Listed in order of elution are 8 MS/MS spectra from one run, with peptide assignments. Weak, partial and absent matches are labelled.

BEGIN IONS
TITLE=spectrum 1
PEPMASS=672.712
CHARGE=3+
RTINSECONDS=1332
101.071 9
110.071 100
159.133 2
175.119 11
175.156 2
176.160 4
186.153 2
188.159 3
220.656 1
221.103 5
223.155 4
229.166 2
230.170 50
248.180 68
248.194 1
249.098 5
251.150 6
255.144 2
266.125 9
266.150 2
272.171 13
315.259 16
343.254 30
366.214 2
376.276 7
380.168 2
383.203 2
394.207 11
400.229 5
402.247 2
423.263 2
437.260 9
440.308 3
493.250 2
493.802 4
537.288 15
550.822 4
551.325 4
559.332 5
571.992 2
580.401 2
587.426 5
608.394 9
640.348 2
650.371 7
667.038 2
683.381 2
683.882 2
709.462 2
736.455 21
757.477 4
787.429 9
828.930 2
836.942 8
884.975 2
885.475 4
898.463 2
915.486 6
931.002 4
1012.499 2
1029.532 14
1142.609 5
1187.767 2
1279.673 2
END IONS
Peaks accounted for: 101.071 Q immonium | 110.071 H immonium | 175.119 y1 | 223.155 int(HI-CO) | 230.170 tag ion | 251.150 int(HI) | 255.144 y2-NH3 | 266.125 int(QH) | 266.150 int(PPA) | 272.171 y2 | 315.259 a1 | 343.254 b1 | 380.168 int(NQH) | 383.203 y3-NH3 | 394.207 int(PPAQ) | 400.229 y3 | 437.260 b6++ | 440.308 b2 | 493.250 int(QHIN) | 493.802 b7++ | 537.288 y4 | 550.822 b8++ | 551.325 b8++ isotope | 580.401 a4 | 608.394 b4 | 650.371 y5 | 683.381 b10++ | 683.882 b10++ isotope | 736.455 b5 | 787.429 y6 | 836.942 y14++ | 898.463 y7-NH3 | 915.486 y7 | 1012.499 y8-NH3 | 1029.532 y8 | 1142.609 y9 | 1279.673 y10
Likeliest peptide: [TMT6plex]-LPPAQHINQHIHQPR at M+1
Posterior probability: 0.99
Modifications: a TMT 6/10/11-plex tag on the N-terminus | Calculated monoisotopic mass: 2014.1176 Da | Precursor neutral mass: 2015.114 Da (M+1 peak) | Residues the ladder does not order: P3-A4

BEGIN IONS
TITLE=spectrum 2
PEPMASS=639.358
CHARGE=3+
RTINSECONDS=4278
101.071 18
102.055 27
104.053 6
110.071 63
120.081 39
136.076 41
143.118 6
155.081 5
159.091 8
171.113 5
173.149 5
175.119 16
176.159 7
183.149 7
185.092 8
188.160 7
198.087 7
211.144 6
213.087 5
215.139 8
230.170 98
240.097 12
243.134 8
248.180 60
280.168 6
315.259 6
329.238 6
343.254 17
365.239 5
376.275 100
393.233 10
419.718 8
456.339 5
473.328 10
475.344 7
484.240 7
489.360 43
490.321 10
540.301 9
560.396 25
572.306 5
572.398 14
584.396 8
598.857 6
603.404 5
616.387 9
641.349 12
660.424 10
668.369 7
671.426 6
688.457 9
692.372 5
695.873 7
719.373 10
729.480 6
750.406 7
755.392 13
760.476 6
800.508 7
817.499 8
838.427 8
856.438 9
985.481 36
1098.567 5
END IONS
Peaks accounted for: 101.071 Q immonium | 102.055 E immonium | 120.081 F immonium | 136.076 Y immonium | 230.170 tag ion | 365.239 a1 | 376.275 y1 | 393.233 b1 | 489.360 y2 | 540.301 b2 | 560.396 y3 | 641.349 b3 | 671.426 y4-NH3 | 688.457 y4 | 755.392 b4 | 817.499 y5 | 838.427 b5-H2O | 856.438 b5 | 985.481 b6 | 1098.567 b7
Likeliest peptide: [TMT6plex]-YFTNTEIEQAIK[TMT6plex] at M+1
Posterior probability: 0.99
Modifications: a TMT 6/10/11-plex tag on the N-terminus and a TMT 6/10/11-plex tag on K12 | Calculated monoisotopic mass: 1914.0504 Da | Precursor neutral mass: 1915.052 Da (M+1 peak) | Residues the ladder does not order: none

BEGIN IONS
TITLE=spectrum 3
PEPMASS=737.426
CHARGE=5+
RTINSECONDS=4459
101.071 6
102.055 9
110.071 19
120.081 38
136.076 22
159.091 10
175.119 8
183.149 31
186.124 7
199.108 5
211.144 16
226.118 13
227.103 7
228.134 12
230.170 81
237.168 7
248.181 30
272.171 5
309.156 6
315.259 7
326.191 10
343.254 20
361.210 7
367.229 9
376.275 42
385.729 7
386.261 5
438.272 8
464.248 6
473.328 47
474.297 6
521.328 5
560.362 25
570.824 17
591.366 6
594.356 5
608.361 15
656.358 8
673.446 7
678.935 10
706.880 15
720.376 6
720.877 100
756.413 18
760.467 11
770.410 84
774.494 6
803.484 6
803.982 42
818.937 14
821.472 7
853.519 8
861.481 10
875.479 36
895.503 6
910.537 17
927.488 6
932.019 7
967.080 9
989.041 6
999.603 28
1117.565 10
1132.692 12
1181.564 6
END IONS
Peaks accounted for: 101.071 Q immonium | 102.055 E immonium | 136.076 Y immonium | 183.149 int(PI-CO) | 211.144 int(PI) | 226.118 int(PQ) | 228.134 int(LN) | 230.170 tag ion | 237.168 y2++ | 272.171 y3-NH3++ | 361.210 b1 | 376.275 y1 | 438.272 int(PILN) | 473.328 y2 | 474.297 b2 | 521.328 int(YK[TMT6plex]) | 560.362 y3 | 570.824 b9++ | 608.361 int(SYK[TMT6plex]) | 656.358 b12++ | 673.446 y4 | 678.935 y8++ | 720.877 b13++ | 760.467 y9++ | 770.410 b14++ | 774.494 y5 | 803.982 y10++ | 818.937 b15++ | 853.519 y11++ | 875.479 b16++ | 910.537 y12++ | 932.019 b17++ | 967.080 y13++ | 989.041 b18++ | 999.603 y7
Likeliest peptide: [TMT6plex]-MLAGGLRPDGGGEVPILNVSYK[TMT6plex]PQTISPK[TMT6plex] at M+1
Posterior probability: 0.99
Modifications: a TMT 6/10/11-plex tag on the N-terminus, a TMT 6/10/11-plex tag on K22 and a TMT 6/10/11-plex tag on K29 | Calculated monoisotopic mass: 3681.0896 Da | Precursor neutral mass: 3682.094 Da (M+1 peak) | Residues the ladder does not order: A3-D9, P23-Q24

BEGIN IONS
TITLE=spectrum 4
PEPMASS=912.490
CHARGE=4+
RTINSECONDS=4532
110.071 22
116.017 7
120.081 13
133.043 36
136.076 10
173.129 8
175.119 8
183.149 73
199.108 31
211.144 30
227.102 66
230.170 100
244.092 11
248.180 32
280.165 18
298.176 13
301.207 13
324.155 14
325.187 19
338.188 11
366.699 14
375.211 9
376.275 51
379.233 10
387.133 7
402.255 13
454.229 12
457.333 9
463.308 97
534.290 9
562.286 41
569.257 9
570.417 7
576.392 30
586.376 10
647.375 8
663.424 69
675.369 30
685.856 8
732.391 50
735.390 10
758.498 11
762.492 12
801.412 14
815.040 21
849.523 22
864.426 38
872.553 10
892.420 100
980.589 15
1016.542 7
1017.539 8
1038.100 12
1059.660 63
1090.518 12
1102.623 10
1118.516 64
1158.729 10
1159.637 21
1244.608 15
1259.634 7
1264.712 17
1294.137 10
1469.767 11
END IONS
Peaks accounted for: 133.043 C(cam) immonium | 183.149 int(PI-CO) | 199.108 int(PE-CO) | 211.144 int(PI) | 227.102 int(PE) | 230.170 tag ion | 244.092 int(NE) | 280.165 int(PLS-H2O) | 298.176 int(PLS) | 301.207 b1 | 324.155 int(PEP) | 325.187 int(PIN) | 376.275 y1 | 387.133 int(C[Carbamidomethyl]PE) | 402.255 b2 | 454.229 int(EPIN) | 457.333 int(K[TMT6plex]V) | 463.308 y2 | 534.290 a3 | 562.286 b3 | 569.257 int(PINED) | 570.417 int(LK[TMT6plex]V) | 576.392 y3 | 586.376 int(DLK[TMT6plex]) | 647.375 a4 | 663.424 y4 | 675.369 b4 | 732.391 b5 | 758.498 y10++ | 762.492 y5 | 815.040 y11++ | 849.523 y6 | 864.426 a6 | 872.553 y12++ | 892.420 b6 | 980.589 y14++ | 1038.100 y15++ | 1059.660 y8 | 1090.518 a8 | 1102.623 y16++ | 1118.516 b8 | 1158.729 y9 | 1159.637 y17++ | 1244.608 b18++ | 1264.712 y19++ | 1294.137 b19++
Likeliest peptide: [TMT6plex]-ATC[Carbamidomethyl]LGC[Carbamidomethyl]PEPINEDSEDLK[TMT6plex]VPLSVSISK[TMT6plex] at M+1
Posterior probability: 0.99
Modifications: a TMT 6/10/11-plex tag on the N-terminus, carbamidomethylation on C3, carbamidomethylation on C6, a TMT 6/10/11-plex tag on K18 and a TMT 6/10/11-plex tag on K27 | Calculated monoisotopic mass: 3644.9250 Da | Precursor neutral mass: 3645.931 Da (M+1 peak) | Residues the ladder does not order: P7-E8, P9-I10, S14-E15, P20-L21

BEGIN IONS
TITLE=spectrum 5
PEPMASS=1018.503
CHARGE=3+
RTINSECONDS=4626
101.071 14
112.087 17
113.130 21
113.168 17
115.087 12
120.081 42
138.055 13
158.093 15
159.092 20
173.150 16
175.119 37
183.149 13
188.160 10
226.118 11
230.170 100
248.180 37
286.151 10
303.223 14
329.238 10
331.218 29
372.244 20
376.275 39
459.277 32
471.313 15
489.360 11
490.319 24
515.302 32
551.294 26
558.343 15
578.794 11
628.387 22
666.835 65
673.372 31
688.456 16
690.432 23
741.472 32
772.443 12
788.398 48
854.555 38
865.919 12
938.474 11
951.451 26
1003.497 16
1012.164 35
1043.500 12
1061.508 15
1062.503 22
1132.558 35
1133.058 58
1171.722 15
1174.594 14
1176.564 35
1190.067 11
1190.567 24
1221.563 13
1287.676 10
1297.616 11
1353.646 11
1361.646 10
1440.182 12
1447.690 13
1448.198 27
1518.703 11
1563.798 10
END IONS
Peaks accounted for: 101.071 Q immonium | 112.087 R-NH3 immonium | 120.081 F immonium | 158.093 y1-NH3 | 159.092 W immonium | 175.119 y1 | 226.118 int(PQ) | 230.170 tag ion | 286.151 y3-NH3 | 303.223 a1 | 331.218 b1 | 459.277 b2 | 551.294 y5 | 558.343 b3 | 666.835 y12++ | 673.372 b4 | 788.398 b5 | 938.474 b14++ | 951.451 y9 | 1012.164 p-NH3+++ | 1043.500 b7-H2O | 1061.508 b7 | 1062.503 b7 isotope | 1132.558 y20++ | 1133.058 y20++ isotope | 1174.594 b8 | 1176.564 y11 | 1190.067 y21++ | 1190.567 y21++ isotope | 1287.676 b9 | 1447.690 y13
Likeliest peptide: [TMT6plex]-TQVDDWSLLMVSDRPQPSSEFTAGR at M+2
Posterior probability: 0.99
Modifications: a TMT 6/10/11-plex tag on the N-terminus | Calculated monoisotopic mass: 3050.4970 Da | Precursor neutral mass: 3052.487 Da (M+2 peak) | Residues the ladder does not order: W6-S7, M10-S12, P15-Q16, P17-E20, F21-G24

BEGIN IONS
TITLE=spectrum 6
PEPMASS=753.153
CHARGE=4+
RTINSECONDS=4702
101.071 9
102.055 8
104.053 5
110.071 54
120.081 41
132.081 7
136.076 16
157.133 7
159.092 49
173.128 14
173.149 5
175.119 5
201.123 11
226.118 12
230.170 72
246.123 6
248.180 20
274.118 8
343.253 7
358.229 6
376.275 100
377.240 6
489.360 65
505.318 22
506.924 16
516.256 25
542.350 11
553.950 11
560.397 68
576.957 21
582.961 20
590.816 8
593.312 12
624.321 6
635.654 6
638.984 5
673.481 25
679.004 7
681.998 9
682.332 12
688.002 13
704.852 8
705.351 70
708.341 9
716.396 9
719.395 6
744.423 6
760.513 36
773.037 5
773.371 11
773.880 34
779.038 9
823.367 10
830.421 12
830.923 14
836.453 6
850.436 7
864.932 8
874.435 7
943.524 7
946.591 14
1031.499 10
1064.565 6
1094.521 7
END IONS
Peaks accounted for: 102.055 E immonium | 110.071 H immonium | 120.081 F immonium | 159.092 W immonium | 173.128 int(LS-CO) | 201.123 int(LS) | 230.170 tag ion | 246.123 int(SW-CO) | 274.118 int(SW) | 376.275 y1 | 377.240 b1 | 489.360 y2 | 516.256 b9+++ | 553.950 b10+++ | 560.397 y3 | 582.961 b11+++ | 590.816 b6++ | 593.312 b3 | 673.481 y4 | 688.002 b13+++ | 705.351 b8++ | 708.341 b4 | 760.513 y5 | 773.880 b9++ | 779.038 b15+++ | 823.367 b5 | 830.421 b10++ | 830.923 b10++ isotope | 864.932 b11-H2O++ | 946.591 y6 | 1031.499 b13++
Likeliest peptide: [TMT6plex]-FTDDDK[TMT6plex]NDHLSWEWSLAIK[TMT6plex] at M+2
Posterior probability: 0.99
Modifications: a TMT 6/10/11-plex tag on the N-terminus, a TMT 6/10/11-plex tag on K6 and a TMT 6/10/11-plex tag on K19 | Calculated monoisotopic mass: 3006.5696 Da | Precursor neutral mass: 3008.583 Da (M+2 peak) | Residues the ladder does not order: T2-D3, N7-D8, W12-E13

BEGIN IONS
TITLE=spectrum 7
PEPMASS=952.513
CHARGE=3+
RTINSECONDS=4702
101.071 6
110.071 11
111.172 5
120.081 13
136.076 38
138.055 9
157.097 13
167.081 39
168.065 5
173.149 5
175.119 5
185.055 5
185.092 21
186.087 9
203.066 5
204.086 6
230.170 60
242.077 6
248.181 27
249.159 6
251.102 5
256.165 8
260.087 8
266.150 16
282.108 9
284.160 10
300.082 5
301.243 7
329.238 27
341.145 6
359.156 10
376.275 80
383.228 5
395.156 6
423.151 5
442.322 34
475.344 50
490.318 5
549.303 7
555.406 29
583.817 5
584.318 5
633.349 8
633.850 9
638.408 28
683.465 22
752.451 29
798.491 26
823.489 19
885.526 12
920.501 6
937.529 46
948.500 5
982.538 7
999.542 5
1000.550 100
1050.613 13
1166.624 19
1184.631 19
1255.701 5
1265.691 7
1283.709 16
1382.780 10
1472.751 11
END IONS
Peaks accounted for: 101.071 Q immonium | 136.076 Y immonium | 157.097 int(VG) | 167.081 int(PS-H2O) | 185.055 int(DS-H2O) | 185.092 int(PS) | 186.087 int(NA) | 203.066 int(DS) | 230.170 tag ion | 242.077 int(GSD-H2O) | 256.165 int(VVG) | 260.087 int(GSD) | 266.150 int(PSV-H2O) | 284.160 int(PSV) | 301.243 a1 | 329.238 b1 | 359.156 int(VGSD) | 376.275 y1 | 383.228 int(PSVV) | 423.151 int(GSDY) | 442.322 b2 | 475.344 y2 | 555.406 b3 | 638.408 y3 | 683.465 b4 | 752.451 y4 | 798.491 b5 | 823.489 y5 | 885.526 b6 | 920.501 y6-NH3 | 937.529 y6 | 982.538 b7-H2O | 1000.550 b7 | 1050.613 y7 | 1166.624 b9-H2O | 1184.631 b9 | 1255.701 a10 | 1265.691 b10-H2O | 1283.709 b10 | 1382.780 b11 | 1472.751 y11
Likeliest peptide: [TMT6plex]-VILQDSDPSVVGSDYINANYVK[TMT6plex] at M+1
Posterior probability: 0.99
Modifications: a TMT 6/10/11-plex tag on the N-terminus and a TMT 6/10/11-plex tag on K22 | Calculated monoisotopic mass: 2853.5166 Da | Precursor neutral mass: 2854.517 Da (M+1 peak) | Residues the ladder does not order: P8-S9, G12-Y15

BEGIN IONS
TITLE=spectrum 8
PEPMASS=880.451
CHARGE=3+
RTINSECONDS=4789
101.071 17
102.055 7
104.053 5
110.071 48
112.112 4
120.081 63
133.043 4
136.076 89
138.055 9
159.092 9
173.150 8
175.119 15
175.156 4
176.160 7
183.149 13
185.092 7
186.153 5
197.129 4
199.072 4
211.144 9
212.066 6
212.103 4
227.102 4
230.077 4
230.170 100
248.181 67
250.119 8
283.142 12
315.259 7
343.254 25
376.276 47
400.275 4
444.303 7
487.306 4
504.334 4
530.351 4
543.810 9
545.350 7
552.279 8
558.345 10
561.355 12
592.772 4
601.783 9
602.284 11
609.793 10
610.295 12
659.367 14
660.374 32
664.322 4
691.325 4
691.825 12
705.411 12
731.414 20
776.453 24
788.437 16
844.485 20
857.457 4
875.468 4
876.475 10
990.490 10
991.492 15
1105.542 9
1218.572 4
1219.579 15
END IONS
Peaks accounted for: 101.071 Q immonium | 104.053 M immonium | 120.081 F immonium | 133.043 C(cam) immonium | 159.092 W immonium | 230.170 tag ion | 376.276 y1 | 400.275 b2 | 487.306 b3 | 504.334 y2 | 530.351 a4 | 558.345 b4 | 561.355 y3 | 705.411 b5 | 776.453 b6 | 844.485 y5
Likeliest peptide: [TMT6plex]-AVSAFAPIC[Carbamidomethyl]NPM[Oxidation]QC[Carbamidomethyl]PWGQK[TMT6plex] at M+3
Posterior probability: 0.75
Alternatives: [TMT6plex]-AVSAFAPIC[Carbamidomethyl]NP[Oxidation]MQC[Carbamidomethyl]PWGQK[TMT6plex] at M+3 (confidence 0.10); [TMT6plex]-AVSAFAP[Oxidation]IC[Carbamidomethyl]NPMQC[Carbamidomethyl]PWGQK[TMT6plex] at M+3 (confidence 0.10)
The site of the modification is ambiguous.
Precursor neutral mass: 2638.331 Da (M+3 peak)

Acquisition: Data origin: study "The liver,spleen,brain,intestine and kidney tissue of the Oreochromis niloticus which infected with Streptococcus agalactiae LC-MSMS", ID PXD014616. The sample was sourced from Oreochromis niloticus niloticus. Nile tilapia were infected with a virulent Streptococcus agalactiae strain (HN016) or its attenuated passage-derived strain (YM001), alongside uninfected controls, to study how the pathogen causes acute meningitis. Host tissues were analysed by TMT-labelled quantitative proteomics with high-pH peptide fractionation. Tissue lysis in urea/SDS, reduction, alkylation, trypsin digestion, TMT labelling, pooling, high-pH reversed-phase fractionation, then nanoLC C18 with Q Exactive MS/MS (m/z 350-1300). The peptides come from proteins digested with trypsin. Data were collected with HCD fragmentation on Q Exactive.